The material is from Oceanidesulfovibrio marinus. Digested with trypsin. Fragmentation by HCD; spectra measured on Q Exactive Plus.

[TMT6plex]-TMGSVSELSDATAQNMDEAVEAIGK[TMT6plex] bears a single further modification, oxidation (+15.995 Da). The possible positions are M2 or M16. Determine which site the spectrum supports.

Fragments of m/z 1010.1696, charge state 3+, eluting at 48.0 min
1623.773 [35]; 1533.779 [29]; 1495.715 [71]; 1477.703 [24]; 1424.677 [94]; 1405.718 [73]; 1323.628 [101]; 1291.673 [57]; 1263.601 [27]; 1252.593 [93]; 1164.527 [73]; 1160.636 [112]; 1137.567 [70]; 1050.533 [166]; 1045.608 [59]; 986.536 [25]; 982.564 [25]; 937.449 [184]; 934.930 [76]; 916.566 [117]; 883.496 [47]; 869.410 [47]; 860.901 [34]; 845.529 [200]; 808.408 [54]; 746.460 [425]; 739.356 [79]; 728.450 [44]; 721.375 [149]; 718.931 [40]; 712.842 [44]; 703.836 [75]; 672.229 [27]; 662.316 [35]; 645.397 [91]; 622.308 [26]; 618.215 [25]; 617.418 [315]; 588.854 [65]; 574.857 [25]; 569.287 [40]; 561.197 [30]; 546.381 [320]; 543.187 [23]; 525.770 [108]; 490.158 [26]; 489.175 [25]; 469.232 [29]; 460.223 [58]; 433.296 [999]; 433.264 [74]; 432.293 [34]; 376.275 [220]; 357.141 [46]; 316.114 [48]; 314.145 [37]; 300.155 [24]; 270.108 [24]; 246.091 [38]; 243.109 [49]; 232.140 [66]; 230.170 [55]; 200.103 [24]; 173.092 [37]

The site turns out to be M2: [TMT6plex]-TM[Oxidation]GSVSELSDATAQNMDEAVEAIGK[TMT6plex]. The evidence from b5 at 721.375, b7 at 937.449 and b8 at 1050.533 fits M2 and not M16.

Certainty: 99%
Interpreted peaks: [(376.28, "y1"), (433.30, "y2"), (546.38, "y3"), (617.42, "y4"), (746.46, "y5"), (845.53, "y6"), (916.57, "y7"), (1045.61, "y8"), (1160.64, "y9"), (1291.67, "y10"), (1405.72, "y11"), (1533.78, "y12"), (622.31, "b4"), (721.38, "b5"), (808.41, "b6"), (937.45, "b7"), (1050.53, "b8"), (1137.57, "b9"), (1252.59, "b10"), (1323.63, "b11"), (1424.68, "b12"), (1495.72, "b13"), (1623.77, "b14"), (728.45, "y5-H2O"), (986.54, "b8-CH4SO"), (1477.70, "b13-H2O"), (173.09, "internal AT"), (200.10, "internal AQ"), (243.11, "internal QN"), (246.09, "internal NM"), (300.16, "internal EAV"), (314.15, "internal AQN"), (316.11, "internal DEA"), (489.18, "internal QNMD"), (490.16, "internal NMDE"), (230.17, "whole tag")]